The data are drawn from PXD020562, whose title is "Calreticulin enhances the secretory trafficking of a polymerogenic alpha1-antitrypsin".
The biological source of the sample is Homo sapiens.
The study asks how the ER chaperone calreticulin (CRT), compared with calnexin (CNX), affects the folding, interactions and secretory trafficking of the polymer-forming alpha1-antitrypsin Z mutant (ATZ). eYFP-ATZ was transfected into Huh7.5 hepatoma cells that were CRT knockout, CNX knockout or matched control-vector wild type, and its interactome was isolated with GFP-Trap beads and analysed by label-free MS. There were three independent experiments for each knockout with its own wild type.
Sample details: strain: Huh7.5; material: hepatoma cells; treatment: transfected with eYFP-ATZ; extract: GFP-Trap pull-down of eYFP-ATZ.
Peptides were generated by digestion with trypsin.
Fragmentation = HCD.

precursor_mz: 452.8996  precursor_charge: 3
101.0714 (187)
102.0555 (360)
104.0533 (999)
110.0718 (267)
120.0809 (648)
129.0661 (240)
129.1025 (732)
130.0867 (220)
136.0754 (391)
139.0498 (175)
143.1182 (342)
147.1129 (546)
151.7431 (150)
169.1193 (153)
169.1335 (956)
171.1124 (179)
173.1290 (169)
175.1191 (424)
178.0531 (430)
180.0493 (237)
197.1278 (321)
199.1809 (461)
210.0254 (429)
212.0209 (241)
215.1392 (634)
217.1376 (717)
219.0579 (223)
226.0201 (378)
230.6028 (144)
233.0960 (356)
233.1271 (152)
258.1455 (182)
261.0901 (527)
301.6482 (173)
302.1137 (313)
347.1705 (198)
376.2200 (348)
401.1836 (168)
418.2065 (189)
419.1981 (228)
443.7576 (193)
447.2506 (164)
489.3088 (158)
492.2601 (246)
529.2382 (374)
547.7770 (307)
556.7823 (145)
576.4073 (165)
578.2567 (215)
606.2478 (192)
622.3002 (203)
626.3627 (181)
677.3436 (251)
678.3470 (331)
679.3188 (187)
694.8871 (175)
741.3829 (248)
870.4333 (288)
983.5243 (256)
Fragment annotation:
147.1129,y1
376.2200,y3
489.3088,y4
626.3627,y5
741.3829,y6
870.4333,y7
983.5243,y8
492.2601,y8 2+
556.7823,y9 2+
622.3002,y10 2+
129.1025,y1-H2O
130.0867,y1-NH3
258.1455,y2-NH3
547.7770,y9-H2O 2+
217.1376,a2
101.0714,immonium Q
102.0555,immonium E
104.0533,immonium M
110.0718,immonium H
Interpretation: IMELEDHITQK (99%)
Modified residues: none; Calculated mass: 1355.6755 Da; Precursor mass error: +1.1 ppm; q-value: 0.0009; Measured neutral mass: 1355.677 Da; Order not shown by the fragments: T9-Q10